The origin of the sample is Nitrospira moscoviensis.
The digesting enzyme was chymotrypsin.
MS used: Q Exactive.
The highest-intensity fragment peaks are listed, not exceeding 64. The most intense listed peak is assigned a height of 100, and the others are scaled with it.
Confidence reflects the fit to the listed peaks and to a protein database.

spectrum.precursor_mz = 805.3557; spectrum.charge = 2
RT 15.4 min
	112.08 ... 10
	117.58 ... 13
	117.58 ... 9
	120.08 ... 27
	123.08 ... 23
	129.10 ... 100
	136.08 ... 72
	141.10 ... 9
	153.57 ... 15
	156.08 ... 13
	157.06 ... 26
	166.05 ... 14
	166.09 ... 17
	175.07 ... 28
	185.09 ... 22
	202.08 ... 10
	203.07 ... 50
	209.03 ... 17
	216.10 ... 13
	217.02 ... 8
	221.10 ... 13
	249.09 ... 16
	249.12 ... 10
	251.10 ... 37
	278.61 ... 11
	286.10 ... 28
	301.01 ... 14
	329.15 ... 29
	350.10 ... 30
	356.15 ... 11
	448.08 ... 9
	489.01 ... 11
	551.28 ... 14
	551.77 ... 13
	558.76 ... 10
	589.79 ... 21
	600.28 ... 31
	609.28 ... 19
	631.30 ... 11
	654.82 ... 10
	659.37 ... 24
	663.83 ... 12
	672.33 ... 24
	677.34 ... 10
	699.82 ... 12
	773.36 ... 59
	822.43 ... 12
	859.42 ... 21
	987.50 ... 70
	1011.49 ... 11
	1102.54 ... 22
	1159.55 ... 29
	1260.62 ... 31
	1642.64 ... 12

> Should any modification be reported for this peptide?
Yes, this peptide carries oxidation on M3.

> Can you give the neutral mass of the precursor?
Computed: 1608.697 Da. Method: (m/z − 1.00728) × 2.

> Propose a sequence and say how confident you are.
{"SDM[+15.9949]TGDKRMKDYF": "firm, 99%"}

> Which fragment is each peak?
y1 = 166.09, y2 = 329.15, y6 = 859.42, y7 = 987.50, y8 = 1102.54, y8^2 = 551.77, y9 = 1159.55, y10 = 1260.62, b2 = 203.07, b3 = 350.10, b3-CH4SO = 286.10, a2 = 175.07, prec-CH4SO^2 = 773.36, imm(F) = 120.08, imm(Y) = 136.08

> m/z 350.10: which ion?
m/z 350.10: b3, the first 3 residues (SDM), charge 1+.

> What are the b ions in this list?
b2 and b3.

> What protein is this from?
Putative Nitrite oxidoreductase, alpha subunit (NITMOv2_4534, A0A0K2GIY8), residues 746 to 758 (shared; other genes: 1).